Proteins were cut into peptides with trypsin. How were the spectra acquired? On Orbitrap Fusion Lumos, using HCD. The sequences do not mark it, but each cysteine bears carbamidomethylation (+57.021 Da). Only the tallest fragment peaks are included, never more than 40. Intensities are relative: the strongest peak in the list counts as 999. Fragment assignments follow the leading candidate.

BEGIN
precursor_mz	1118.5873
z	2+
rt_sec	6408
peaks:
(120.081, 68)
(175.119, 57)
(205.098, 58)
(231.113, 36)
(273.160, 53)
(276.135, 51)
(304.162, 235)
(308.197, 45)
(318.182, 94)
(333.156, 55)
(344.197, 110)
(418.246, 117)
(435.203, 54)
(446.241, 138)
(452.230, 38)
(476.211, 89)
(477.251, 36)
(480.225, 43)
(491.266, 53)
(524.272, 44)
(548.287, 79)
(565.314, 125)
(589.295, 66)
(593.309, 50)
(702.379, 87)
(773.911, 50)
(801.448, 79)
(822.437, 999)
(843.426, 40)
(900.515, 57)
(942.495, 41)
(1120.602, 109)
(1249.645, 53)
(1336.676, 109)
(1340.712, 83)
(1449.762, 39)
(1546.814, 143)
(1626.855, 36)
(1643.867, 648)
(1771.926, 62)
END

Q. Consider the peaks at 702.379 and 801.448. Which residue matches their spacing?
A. A residue mass of 99.068, that of valine (V), matches the observed gap of 99.069.

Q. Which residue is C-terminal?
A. Residue: arginine (R).

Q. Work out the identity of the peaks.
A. {"y1": 175.12, "y2": 304.16, "y4": 476.21, "y5": 589.30, "y6": 702.38, "y7": 801.45, "y10": 1120.60, "y11": 1249.65, "y13": 1449.76, "y14": 1546.81, "y14^2": 773.91, "y15": 1643.87, "y15^2": 822.44, "y17": 1771.93, "b2": 205.10, "b3": 318.18, "b6": 593.31, "y15-NH3": 1626.86, "a6": 565.31, "internal-FGA": 276.14, "internal-PPL": 308.20, "internal-PPLSE": 524.27, "imm. F": 120.08}

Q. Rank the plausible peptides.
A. FGLFGAPPLSEGYVVLLGDER (prob. 99%)